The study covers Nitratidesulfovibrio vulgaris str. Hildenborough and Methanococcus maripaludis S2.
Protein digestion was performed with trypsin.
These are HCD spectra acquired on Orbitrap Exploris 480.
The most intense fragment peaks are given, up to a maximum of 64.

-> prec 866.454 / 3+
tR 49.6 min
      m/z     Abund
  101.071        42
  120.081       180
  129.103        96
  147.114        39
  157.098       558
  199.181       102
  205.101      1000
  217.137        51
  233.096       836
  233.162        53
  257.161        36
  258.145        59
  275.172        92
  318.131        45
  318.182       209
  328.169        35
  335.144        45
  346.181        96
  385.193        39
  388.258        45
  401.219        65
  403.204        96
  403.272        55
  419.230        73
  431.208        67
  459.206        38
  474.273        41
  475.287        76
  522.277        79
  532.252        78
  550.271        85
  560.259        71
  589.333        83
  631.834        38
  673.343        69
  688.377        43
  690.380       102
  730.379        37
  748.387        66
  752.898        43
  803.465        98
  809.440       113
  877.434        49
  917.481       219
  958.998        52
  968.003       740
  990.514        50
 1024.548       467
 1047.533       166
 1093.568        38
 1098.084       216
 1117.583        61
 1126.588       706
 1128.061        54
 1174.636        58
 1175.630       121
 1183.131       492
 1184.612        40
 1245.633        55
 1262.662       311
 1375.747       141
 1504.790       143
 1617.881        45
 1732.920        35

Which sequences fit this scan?
TMLGFITTDIEISKEDLTNSLQK, probability 99%

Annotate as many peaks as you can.
101.071 = imm(Q), 120.081 = imm(F), 129.103 = y(1)-H2O, 147.114 = y(1), 205.101 = a(2), 233.096 = b(2), 257.161 = y(2)-H2O, 258.145 = y(2)-NH3, 275.172 = y(2), 318.131 = int(TTD), 318.182 = a(3), 328.169 = b(3)-H2O, 346.181 = b(3), 385.193 = b(4)-H2O, 388.258 = y(3), 403.204 = b(4), 419.230 = int(GFIT), 459.206 = int(TDIE), 475.287 = y(4), 522.277 = a(5), 550.271 = b(5), 589.333 = y(5), 631.834 = y(11)^2+, 688.377 = y(12)^2+, 690.380 = y(6), 752.898 = y(13)^2+, 803.465 = y(7), 809.440 = y(14)^2+, 917.481 = y(16)^2+, 958.998 = y(17)-H2O^2+, 968.003 = y(17)^2+, 1024.548 = y(18)^2+, 1047.533 = y(9), 1093.568 = b(10), 1098.084 = y(19)^2+, 1117.583 = y(20)-H2O^2+, 1126.588 = y(20)^2+, 1175.630 = y(10), 1183.131 = y(21)^2+, 1245.633 = y(11)-NH3, 1262.662 = y(11), 1375.747 = y(12), 1504.790 = y(13), 1617.881 = y(14)

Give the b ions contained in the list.
b2, b3, b4, b5 and b10.

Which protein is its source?
Glutamate N-acetyltransferase (argJ, P62065, Methanococcus maripaludis), residues 189 to 211.